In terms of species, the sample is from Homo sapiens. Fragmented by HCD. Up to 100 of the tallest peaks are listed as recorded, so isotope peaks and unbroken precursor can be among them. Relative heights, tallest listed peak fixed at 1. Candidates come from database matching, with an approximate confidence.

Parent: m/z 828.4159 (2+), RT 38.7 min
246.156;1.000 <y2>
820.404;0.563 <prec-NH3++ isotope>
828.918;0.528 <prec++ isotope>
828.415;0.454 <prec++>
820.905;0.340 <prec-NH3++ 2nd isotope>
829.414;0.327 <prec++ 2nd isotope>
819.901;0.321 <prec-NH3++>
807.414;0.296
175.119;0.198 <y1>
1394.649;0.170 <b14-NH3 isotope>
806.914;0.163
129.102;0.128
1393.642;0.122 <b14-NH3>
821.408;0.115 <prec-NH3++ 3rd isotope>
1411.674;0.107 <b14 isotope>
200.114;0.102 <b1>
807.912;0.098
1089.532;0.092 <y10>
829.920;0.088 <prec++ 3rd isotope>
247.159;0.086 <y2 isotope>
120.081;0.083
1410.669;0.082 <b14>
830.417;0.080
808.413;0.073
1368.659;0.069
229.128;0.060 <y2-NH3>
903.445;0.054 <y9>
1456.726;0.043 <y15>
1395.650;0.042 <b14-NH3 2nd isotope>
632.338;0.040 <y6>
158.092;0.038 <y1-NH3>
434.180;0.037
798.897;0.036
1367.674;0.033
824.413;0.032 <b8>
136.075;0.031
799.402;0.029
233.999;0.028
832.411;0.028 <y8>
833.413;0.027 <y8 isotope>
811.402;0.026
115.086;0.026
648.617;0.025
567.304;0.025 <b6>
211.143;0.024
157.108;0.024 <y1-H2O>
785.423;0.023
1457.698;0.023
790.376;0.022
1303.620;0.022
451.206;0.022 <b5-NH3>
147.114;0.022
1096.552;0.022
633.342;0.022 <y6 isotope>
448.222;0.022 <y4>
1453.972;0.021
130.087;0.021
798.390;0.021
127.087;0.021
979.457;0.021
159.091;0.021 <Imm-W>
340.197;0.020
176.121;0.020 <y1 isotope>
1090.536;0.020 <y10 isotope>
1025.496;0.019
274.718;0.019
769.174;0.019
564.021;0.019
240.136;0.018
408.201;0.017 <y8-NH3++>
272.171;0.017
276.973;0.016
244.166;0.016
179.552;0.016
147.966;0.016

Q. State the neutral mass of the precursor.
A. 1654.817 Da = 2 × (m/z − 1.00728).

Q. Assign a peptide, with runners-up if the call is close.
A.
1. [Carbamyl]-RGPGGVWAAEAISDAR	near certain

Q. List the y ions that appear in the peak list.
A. y1, y2, y4, y6, y8, y9, y10 and y15.